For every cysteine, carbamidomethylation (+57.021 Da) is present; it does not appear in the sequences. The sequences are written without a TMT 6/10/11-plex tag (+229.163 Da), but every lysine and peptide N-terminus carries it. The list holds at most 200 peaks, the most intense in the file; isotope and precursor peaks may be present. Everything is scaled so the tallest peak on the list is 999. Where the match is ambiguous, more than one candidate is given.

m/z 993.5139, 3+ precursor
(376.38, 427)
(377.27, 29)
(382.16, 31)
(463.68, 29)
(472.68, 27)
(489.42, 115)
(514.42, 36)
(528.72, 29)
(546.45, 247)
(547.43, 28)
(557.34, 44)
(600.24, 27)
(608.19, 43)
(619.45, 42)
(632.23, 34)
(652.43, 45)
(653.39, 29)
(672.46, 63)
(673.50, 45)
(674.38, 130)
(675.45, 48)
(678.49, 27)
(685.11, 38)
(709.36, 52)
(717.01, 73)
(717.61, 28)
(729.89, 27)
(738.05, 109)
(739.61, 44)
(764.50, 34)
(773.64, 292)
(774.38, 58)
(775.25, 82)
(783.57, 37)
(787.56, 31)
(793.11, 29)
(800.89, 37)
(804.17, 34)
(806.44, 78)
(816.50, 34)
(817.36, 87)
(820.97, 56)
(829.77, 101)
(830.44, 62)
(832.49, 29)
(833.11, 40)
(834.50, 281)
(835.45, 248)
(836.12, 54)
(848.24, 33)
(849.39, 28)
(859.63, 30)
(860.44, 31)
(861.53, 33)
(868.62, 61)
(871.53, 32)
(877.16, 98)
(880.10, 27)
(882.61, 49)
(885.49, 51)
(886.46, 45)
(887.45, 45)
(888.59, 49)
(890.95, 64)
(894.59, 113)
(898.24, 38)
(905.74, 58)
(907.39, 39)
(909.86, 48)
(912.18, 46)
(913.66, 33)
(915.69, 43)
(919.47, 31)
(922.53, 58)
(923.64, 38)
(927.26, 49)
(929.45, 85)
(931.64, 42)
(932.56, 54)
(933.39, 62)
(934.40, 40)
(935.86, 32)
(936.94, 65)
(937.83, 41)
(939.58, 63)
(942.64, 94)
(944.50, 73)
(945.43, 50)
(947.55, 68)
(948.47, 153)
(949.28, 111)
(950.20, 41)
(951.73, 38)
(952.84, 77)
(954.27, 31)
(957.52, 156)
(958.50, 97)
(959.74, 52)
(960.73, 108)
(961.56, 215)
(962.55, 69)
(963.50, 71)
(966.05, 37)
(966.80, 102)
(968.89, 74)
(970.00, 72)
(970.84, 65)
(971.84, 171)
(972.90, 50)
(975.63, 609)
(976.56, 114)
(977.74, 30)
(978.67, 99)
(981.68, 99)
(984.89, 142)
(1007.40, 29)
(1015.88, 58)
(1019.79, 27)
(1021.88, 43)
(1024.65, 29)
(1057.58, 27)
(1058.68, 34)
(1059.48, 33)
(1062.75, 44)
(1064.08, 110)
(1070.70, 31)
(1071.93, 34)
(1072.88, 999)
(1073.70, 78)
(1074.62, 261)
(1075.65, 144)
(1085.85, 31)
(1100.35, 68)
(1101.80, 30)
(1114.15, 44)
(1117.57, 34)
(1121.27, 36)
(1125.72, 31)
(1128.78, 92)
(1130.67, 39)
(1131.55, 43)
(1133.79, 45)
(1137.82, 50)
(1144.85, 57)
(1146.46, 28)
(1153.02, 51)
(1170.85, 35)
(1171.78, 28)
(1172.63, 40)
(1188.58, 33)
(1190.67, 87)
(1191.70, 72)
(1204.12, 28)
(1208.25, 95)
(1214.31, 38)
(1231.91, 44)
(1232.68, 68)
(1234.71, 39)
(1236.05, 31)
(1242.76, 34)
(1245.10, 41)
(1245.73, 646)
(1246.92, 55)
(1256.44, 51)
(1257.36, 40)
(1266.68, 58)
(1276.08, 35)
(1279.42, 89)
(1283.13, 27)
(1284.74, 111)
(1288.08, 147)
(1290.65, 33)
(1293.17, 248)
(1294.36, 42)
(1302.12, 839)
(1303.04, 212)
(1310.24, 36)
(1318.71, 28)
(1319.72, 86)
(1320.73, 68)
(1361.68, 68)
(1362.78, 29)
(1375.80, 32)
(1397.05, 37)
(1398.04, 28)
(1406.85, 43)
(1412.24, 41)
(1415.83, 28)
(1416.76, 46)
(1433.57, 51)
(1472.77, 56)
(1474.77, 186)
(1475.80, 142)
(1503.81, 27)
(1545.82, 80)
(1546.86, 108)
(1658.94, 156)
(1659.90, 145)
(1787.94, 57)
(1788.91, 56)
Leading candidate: WNTDNTLGTEIAIEDQICQGLK isolated at M+1
Confidence: 35%
Not ruled out: WNTDNTLGTEIAIEDQ[Deamidated]ICQGLK (20%); WNTDNTLGTEIAIEDQICQ[Deamidated]GLK (10%); something unlisted (35%)
Measured neutral mass: 2977.520 Da (M+1 peak)
Peak assignments (top candidate): 376.38 y1, 377.27 y1 isotope, 489.42 y2, 546.45 y3, 547.43 y3 isotope, 674.38 y4, 675.45 y4 isotope, 738.05 b11++, 773.64 b12++, 834.50 y5, 860.44 b5, 894.59 b14++, 947.55 y6, 961.56 b6, 962.55 b6 isotope, 1072.88 b17++, 1074.62 b7, 1075.65 y7, 1131.55 b8, 1190.67 y8, 1191.70 y8 isotope, 1232.68 b9, 1302.12 b21++, 1319.72 y9, 1320.73 y9 isotope, 1361.68 b10, 1362.78 b10 isotope, 1474.77 b11, 1475.80 b11 isotope, 1503.81 y11, 1545.82 b12, 1658.94 b13, 1659.90 b13 isotope, 1787.94 b14, 1788.91 b14 isotope

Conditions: Species sampled: Mus musculus. Biotinylated probe pulldowns from NIH3T3 cell lysates; on-bead reduction, alkylation and trypsin digestion; C18 stage-tip desalting; TMT6/TMT10 labelling or label-free; Orbitrap Eclipse with real-time search and Q Exactive HF. Experimental condition: strain: NIH3T3; material: cell lysate; extract: biotinylated 20(S)-hydroxycholesterol probe pulldown; method: TMT6plex labelling, real-time search. The peptides come from proteins digested with trypsin. Peptide fragmentation: CID. Low-resolution MS/MS; allow 0.5 m/z on fragment masses.